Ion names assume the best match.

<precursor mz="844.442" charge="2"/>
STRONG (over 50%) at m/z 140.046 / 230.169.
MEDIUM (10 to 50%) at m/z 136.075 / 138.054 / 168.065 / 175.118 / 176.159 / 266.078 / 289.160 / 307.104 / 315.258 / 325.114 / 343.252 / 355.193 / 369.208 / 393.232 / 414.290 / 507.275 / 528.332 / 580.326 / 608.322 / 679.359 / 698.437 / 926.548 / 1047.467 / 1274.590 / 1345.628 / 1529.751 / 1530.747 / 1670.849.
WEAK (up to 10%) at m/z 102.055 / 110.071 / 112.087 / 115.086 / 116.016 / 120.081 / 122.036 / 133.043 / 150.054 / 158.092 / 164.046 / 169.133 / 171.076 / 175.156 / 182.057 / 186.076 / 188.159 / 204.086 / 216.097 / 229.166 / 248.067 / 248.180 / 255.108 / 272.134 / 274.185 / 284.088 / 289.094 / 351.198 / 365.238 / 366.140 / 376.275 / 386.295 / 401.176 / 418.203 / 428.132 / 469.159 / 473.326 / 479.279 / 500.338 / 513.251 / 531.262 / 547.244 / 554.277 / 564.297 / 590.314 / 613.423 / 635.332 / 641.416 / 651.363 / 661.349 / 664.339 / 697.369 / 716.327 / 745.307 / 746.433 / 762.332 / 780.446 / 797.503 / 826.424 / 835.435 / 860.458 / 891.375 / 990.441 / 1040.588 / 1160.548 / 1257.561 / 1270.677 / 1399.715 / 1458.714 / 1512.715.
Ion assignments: 102.055 = immonium E, 112.087 = immonium R-NH3, 158.092 = y1-NH3, 175.118 = y1, 230.169 = intact tag, 272.134 = y2-NH3, 289.160 = y2, 315.258 = a1, 343.252 = b1, 386.295 = a2, 401.176 = y3-NH3, 414.290 = b2, 418.203 = y3, 500.338 = a3, 528.332 = b3, 547.244 = y4, 613.423 = a4, 641.416 = b4, 698.437 = b5, 745.307 = y6-NH3, 762.332 = y6, 797.503 = b6, 835.435 = prec-H2O²⁺, 891.375 = y7, 926.548 = b7, 990.441 = y8, 1040.588 = b8, 1047.467 = y9, 1160.548 = y10, 1257.561 = y11-NH3, 1270.677 = b10, 1274.590 = y11, 1345.628 = y12, 1399.715 = b11
Top candidate: (+229.16)-LANIGVENTEENR [99%]
Share of listed intensity explained: 42%
Cleavages seen: 12 of 12
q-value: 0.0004
Species: Nematostella vectensis

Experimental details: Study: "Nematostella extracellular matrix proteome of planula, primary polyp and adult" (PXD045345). The sample was taken from Nematostella vectensis. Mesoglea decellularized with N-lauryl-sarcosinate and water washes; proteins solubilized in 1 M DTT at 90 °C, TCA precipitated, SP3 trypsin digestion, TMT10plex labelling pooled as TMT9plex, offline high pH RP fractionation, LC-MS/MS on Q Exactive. Recorded for this sample: material: decellularized mesoglea (extracellular matrix). Proteolysis was carried out with trypsin. Run on Q Exactive.